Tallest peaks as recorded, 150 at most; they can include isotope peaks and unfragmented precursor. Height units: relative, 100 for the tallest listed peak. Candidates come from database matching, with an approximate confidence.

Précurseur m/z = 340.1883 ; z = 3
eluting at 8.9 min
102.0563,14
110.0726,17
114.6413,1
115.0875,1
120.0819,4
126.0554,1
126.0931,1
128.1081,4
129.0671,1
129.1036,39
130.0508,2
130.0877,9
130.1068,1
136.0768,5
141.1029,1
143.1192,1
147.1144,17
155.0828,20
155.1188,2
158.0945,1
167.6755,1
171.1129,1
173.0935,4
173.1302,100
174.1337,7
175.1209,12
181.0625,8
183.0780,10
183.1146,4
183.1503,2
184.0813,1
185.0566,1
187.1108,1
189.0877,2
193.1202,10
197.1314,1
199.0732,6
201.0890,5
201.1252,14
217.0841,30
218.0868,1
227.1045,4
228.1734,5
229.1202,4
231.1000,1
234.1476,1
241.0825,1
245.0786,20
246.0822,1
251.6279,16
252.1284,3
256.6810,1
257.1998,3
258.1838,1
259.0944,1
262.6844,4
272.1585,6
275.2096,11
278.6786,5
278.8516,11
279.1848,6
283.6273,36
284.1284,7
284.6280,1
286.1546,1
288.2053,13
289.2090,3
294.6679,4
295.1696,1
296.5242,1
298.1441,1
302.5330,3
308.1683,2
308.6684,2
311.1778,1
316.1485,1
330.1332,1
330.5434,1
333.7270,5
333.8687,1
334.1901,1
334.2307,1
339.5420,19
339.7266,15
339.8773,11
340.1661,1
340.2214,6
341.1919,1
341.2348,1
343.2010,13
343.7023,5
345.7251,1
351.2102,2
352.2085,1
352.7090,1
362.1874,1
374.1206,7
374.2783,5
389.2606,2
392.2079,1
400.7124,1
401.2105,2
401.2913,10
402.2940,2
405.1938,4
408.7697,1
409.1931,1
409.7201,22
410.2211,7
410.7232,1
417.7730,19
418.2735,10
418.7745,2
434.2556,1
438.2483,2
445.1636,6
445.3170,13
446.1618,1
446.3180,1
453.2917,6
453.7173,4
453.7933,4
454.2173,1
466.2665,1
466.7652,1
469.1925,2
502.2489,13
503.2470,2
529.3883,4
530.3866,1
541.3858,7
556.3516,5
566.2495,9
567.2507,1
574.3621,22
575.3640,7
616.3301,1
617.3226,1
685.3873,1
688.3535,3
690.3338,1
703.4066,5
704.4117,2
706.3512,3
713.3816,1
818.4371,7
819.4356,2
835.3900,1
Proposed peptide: SLN(+0.98)EEAVKK - confident
Elemental formula: C43H75N11O17 | Calculated monoisotopic mass: 1017.5342 Da | Mass error: +8.7 ppm | Intensity explained: 42% | Organism: Homo sapiens | Measured neutral mass: 1017.543 Da | Order not fixed by the main ion series: none
Peak assignments: 147.1144 y1 | 275.2096 y2 | 374.2783 y3 | 445.3170 y4 | 574.3621 y5 | 703.4066 y6 | 352.2085 y6²⁺ | 818.4371 y7 | 409.7201 y7²⁺ | 466.2665 y8²⁺ | 311.1778 y8³⁺ | 201.1252 b2 | 316.1485 b3 | 129.1036 y1-H2O | 130.0877 y1-NH3 | 257.1998 y2-H2O | 258.1838 y2-NH3 | 556.3516 y5-H2O | 278.6786 y5-H2O²⁺ | 685.3873 y6-H2O | 343.2010 y6-H2O²⁺ | 400.7124 y7-H2O²⁺ | 401.2105 y7-NH3²⁺ | 183.1146 b2-H2O | 298.1441 b3-H2O | 173.1302 a2 | 334.1901 parent-H2O³⁺ | 330.1332 internal EEA | 374.1206 internal N(+0.98)EE | 445.1636 internal N(+0.98)EEA | 102.0563 immonium E | 130.1068 y1-H2O 13C | 174.1337 a2 13C | 343.7023 y6-H2O²⁺ 13C | 352.7090 y6²⁺ 13C | 410.2211 y7²⁺ 13C | 410.7232 y7²⁺ 13C2 | 446.3180 y4 13C | 466.7652 y8²⁺ 13C | 575.3640 y5 13C | 704.4117 y6 13C | 819.4356 y7 13C

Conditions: Source organism: Homo sapiens. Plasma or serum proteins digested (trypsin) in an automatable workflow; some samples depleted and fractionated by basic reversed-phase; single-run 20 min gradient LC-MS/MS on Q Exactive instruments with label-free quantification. The protease used was trypsin. Fragmentation type: HCD.